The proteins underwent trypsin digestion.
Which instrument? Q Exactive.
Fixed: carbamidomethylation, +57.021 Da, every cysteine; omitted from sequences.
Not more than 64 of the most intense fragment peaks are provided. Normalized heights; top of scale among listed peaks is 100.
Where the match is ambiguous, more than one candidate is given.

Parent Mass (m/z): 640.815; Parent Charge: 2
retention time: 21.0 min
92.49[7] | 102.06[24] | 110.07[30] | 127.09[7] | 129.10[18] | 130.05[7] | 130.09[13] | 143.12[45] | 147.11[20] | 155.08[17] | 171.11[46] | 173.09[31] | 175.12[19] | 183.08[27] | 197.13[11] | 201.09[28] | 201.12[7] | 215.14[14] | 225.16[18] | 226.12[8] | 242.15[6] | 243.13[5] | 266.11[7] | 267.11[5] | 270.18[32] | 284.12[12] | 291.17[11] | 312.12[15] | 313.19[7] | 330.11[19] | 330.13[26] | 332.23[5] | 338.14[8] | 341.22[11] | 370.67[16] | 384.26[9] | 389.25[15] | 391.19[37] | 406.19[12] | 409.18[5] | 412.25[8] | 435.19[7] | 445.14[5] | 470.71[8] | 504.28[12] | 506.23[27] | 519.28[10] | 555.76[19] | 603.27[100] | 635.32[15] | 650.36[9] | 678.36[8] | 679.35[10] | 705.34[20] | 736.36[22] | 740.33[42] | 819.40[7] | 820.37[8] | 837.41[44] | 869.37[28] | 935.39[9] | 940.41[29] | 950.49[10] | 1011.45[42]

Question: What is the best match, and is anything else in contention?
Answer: GLVAAEHPDSER 0.99

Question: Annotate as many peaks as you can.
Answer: 603.27 -> y5, 171.11 -> b2, 143.12 -> a2, 1011.45 -> y9, 740.33 -> y6, 391.19 -> y3, 270.18 -> b3, 110.07 -> imm H, 940.41 -> y8, 869.37 -> y7, 102.06 -> imm E, 175.12 -> y1, 555.76 -> y10++, 370.67 -> y6++, 341.22 -> b4, 384.26 -> a5, 650.36 -> a7, 678.36 -> b7, 470.71 -> y8++, 412.25 -> b5, 338.14 -> internal-AEH, 435.19 -> y7++, 242.15 -> internal-VAA, 267.11 -> internal-EH, 409.18 -> internal-AAEH
Likely interfering peptide: EAM(+15.99)DDGEIDGSK [z=2] - 147.11 -> y1, 201.09 -> b2, 291.17 -> y3, 406.19 -> y4, 519.28 -> y5, 705.34 -> y7, 820.37 -> y8, 935.39 -> y9